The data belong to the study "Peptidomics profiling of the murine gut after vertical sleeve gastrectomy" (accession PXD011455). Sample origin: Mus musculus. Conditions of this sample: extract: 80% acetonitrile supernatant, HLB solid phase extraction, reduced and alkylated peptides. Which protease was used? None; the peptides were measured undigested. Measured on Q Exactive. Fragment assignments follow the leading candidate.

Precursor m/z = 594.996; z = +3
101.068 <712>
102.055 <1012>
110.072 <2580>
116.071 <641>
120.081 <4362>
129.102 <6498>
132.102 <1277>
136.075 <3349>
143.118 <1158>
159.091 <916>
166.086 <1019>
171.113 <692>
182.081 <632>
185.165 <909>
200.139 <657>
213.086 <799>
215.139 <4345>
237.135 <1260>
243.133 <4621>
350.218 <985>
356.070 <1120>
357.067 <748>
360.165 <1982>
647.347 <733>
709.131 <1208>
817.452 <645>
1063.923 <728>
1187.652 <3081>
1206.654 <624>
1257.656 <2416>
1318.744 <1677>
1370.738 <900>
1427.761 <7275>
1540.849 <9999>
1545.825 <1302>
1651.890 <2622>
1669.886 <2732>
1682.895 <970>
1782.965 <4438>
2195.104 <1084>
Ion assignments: 166.086: y1, 360.165: y3, 1257.656: y11, 1370.738: y12, 1427.761: y13, 1540.849: y14, 1669.886: y15, 243.133: b2, 1651.890: y15-H2O, 215.139: a2, 1782.965: precursor, 143.118: internal IG-CO, 171.113: internal IG, 200.139: internal AK, 237.135: internal VH, 102.055: imm(E), 110.072: imm(H), 120.081: imm(F)
Suggested sequence: IEIGLAKDDQLKVHGF
How sure: 0.90
Alternative assignments: -
Modified residues: none | Chemical formula: C81H131N21O24 | Calculated monoisotopic mass: 1781.9676 Da | Backbone bonds with an ion: 7 of 15 | Observed mass: 1781.966 Da | Stretches of unproven order: A6-V13, H14-G15